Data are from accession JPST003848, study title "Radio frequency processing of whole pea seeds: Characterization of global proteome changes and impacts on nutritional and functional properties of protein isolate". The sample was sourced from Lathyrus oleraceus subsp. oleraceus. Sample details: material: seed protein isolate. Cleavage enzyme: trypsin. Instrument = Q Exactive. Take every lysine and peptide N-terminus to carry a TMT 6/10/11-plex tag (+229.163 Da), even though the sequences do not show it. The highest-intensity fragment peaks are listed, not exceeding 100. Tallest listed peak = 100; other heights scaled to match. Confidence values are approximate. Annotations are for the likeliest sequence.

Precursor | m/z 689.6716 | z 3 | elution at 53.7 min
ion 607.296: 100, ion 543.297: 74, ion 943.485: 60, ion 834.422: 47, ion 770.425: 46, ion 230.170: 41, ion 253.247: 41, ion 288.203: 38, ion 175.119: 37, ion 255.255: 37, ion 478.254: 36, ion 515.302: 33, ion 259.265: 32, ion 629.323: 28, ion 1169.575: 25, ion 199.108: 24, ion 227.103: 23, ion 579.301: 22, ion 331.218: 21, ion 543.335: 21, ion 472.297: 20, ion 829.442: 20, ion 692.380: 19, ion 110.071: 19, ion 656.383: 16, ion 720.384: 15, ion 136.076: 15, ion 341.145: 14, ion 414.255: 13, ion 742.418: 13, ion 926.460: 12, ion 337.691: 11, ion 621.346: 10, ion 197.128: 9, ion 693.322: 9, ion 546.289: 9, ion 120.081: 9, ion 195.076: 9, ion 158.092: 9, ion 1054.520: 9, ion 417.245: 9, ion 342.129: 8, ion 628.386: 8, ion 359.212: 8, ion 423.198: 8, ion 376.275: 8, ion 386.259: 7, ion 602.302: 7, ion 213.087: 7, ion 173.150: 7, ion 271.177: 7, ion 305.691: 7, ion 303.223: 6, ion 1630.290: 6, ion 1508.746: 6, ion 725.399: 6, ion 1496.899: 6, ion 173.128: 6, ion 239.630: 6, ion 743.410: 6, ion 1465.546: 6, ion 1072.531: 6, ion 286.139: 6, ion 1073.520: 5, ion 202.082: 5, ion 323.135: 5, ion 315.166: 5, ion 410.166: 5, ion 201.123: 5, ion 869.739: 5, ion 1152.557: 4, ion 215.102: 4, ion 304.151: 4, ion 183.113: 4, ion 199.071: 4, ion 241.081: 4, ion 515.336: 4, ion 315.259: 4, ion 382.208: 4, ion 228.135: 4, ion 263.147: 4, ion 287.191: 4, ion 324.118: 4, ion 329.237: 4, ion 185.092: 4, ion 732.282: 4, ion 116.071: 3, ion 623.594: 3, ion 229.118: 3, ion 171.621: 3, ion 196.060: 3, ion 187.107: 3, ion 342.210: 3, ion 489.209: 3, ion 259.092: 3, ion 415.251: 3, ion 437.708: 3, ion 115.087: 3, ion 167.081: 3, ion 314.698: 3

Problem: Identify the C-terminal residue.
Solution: Arginine [R].

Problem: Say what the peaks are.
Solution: 175.119 is y1 +R, 288.203 is y2 +L, 417.245 is y3 +E, 546.289 is y4 +E, 693.322 is y5 +M[Oxidation], 331.218 is b1 +T, 478.254 is b2 +M[Oxidation], 607.296 is b3 +E, 720.384 is b4 +I, 834.422 is b5 +N, 158.092 is y1-NH3, 271.177 is y2-NH3, 629.323 is y5-CH4SO, 829.442 is y7-CH4SO, 943.485 is y8-CH4SO, 1072.531 is y9-CH4SO, 1169.575 is y10-CH4SO, 414.255 is b2-CH4SO, 543.297 is b3-CH4SO, 656.383 is b4-CH4SO, 770.425 is b5-CH4SO, 303.223 is a1, 579.301 is a3, 692.380 is a4, 315.166 is int NSI, 323.135 is int NPE-H2O, 341.145 is int NPE, 230.170 is cleaved tag

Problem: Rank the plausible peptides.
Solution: TM[Oxidation]EINPENSIM[Oxidation]EELR
Probability: 99%

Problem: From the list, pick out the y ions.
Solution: y1, y2, y3, y4 and y5.

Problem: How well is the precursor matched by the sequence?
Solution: The mass error is +3.2 ppm, as the calculated m/z is 689.6694.